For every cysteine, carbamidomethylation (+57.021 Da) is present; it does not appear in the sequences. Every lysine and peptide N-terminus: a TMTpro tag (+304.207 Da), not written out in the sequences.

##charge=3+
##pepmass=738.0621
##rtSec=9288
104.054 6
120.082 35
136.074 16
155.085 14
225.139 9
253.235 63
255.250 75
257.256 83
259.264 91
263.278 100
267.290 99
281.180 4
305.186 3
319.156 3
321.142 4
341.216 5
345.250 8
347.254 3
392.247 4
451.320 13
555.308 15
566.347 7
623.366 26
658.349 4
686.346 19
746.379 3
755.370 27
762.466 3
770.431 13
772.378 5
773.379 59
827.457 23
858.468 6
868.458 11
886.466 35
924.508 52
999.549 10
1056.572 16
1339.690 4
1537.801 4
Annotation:
773.379  b4+
924.508  y6+
120.082  imm(F)
886.466  b5+
755.370  b4-H2O+
623.366  y3+
827.457  y5+
686.346  b3+
1056.572  b7+
136.074  imm(Y)
555.308  b2+
770.431  y4+
451.320  y1+
868.458  b5-H2O+
999.549  b6+
566.347  y2+
858.468  a5+
104.054  imm(M)
392.247  b1+
658.349  a3+
Ranked matches:
1. SYMSILGMTPGFGDK, 99%
Chemical formula: C87[13C]14H160N18[15N]4O28S2
Calculated mass: 2211.1565 Da
Mass error: +3.6 ppm
Intensity explained: 40%
Bond coverage: 13 of 14
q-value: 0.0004
Protein: Glutamate dehydrogenase 1, mitochondrial (Glud1, A0A8C2MML4)
Organism: Cricetulus griseus
Measured neutral mass: 2211.164 Da
Termini: one end was not made by the enzyme
Order not shown by the fragments: M8-T9

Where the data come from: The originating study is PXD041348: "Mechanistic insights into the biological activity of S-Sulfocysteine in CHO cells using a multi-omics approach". The origin of the sample is Cricetulus griseus. Conditions of this sample: run type: fraction series; strain: CHO-K1 GS; material: cells; extract: tryptic peptides, high pH reversed-phase fraction; fraction: fraction 4. The protein sample was treated with trypsin for digestion. For these measurements the instrument was timsTOF Pro.